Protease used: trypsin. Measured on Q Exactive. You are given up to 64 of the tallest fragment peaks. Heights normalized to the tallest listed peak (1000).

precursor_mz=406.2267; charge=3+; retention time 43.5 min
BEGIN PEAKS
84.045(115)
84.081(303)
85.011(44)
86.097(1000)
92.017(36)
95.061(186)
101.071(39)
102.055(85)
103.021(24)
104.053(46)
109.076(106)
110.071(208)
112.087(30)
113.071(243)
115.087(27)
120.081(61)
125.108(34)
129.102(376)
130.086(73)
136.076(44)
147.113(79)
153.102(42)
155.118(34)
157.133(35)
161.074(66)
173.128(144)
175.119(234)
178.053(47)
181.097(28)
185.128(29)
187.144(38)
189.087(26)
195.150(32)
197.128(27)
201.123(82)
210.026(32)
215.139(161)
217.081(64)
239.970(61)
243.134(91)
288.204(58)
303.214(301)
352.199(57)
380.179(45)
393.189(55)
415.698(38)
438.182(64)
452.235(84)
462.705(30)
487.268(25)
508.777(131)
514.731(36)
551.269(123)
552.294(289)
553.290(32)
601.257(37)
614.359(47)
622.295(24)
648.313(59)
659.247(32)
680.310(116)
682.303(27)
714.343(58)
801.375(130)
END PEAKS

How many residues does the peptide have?
Number of residues: 10.

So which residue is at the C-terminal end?
The residue is arginine (R).

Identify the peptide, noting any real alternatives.
LSIAEERDKR (confident)

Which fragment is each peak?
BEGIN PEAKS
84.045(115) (imm(E-H2O))
84.081(303) (imm(K-NH3))
85.011(44) (?)
86.097(1000) (imm(L/I))
92.017(36) (?)
95.061(186) (?)
101.071(39) (?)
102.055(85) (imm(E))
103.021(24) (?)
104.053(46) (?)
109.076(106) (?)
110.071(208) (?)
112.087(30) (imm(R-NH3))
113.071(243) (?)
115.087(27) (?)
120.081(61) (?)
125.108(34) (?)
129.102(376) (?)
130.086(73) (?)
136.076(44) (?)
147.113(79) (?)
153.102(42) (?)
155.118(34) (?)
157.133(35) (?)
161.074(66) (?)
173.128(144) (a2)
175.119(234) (y1)
178.053(47) (?)
181.097(28) (?)
185.128(29) (?)
187.144(38) (?)
189.087(26) (?)
195.150(32) (?)
197.128(27) (?)
201.123(82) (b2)
210.026(32) (?)
215.139(161) (?)
217.081(64) (?)
239.970(61) (?)
243.134(91) (?)
288.204(58) (?)
303.214(301) (y2)
352.199(57) (y5^2)
380.179(45) (?)
393.189(55) (?)
415.698(38) (?)
438.182(64) (?)
452.235(84) (y7^2)
462.705(30) (?)
487.268(25) (?)
508.777(131) (y8^2)
514.731(36) (?)
551.269(123) (?)
552.294(289) (y9^2)
553.290(32) (?)
601.257(37) (?)
614.359(47) (?)
622.295(24) (?)
648.313(59) (?)
659.247(32) (?)
680.310(116) (?)
682.303(27) (?)
714.343(58) (?)
801.375(130) (?)
END PEAKS

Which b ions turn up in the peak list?
b2.